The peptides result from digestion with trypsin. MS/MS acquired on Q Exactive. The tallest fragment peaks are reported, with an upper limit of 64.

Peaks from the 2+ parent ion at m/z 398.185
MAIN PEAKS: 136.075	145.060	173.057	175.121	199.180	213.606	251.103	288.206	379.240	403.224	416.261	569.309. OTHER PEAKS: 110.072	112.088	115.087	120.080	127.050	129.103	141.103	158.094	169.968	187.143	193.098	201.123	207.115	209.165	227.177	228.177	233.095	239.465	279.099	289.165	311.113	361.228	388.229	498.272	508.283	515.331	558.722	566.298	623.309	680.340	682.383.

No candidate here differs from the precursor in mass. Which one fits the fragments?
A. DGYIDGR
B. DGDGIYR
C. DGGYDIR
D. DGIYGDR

Select C (DGGYDIR).

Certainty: almost certain
Peaks accounted for: 288.206 y2; 136.075 imm. Y; 175.121 y1; 251.103 int(YD-CO); 403.224 y3; 173.057 b2; 145.060 a2; 566.298 y4; 623.309 y5; 158.094 y1-NH3; 680.340 y6; 112.088 imm. R-NH3; 279.099 int(YD)